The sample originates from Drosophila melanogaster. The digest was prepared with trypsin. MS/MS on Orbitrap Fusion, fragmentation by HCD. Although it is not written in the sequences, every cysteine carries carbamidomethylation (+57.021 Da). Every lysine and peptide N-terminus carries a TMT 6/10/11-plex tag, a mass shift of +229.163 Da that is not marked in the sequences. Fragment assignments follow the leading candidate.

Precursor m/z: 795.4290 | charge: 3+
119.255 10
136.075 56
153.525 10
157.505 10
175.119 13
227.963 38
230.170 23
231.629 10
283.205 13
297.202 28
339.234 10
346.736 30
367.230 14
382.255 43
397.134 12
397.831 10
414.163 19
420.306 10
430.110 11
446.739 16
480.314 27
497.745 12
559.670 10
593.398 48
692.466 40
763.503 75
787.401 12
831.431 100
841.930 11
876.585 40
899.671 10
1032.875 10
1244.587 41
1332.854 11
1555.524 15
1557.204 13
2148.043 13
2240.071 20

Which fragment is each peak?
m/z 136.075: imm Y
m/z 175.119: y1
m/z 230.170: cleaved tag
m/z 297.202: b3++
m/z 339.234: a1
m/z 346.736: b4++
m/z 367.230: b1
m/z 382.255: b5++
m/z 414.163: int. PSND
m/z 480.314: b2
m/z 593.398: b3
m/z 692.466: b4
m/z 763.503: b5
m/z 831.431: y7
m/z 876.585: b6
m/z 1244.587: y11

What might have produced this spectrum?
1. HLLVALYTPSNDPTQTTQR: high, 99%

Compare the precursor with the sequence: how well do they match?
m/z calculated: 795.4306. Resulting error: -2.0 ppm.

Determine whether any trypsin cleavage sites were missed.
Zero missed sites.

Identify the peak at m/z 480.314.
The signal at m/z 480.314 corresponds to b2, namely the first 2 residues (HL), charge 1+.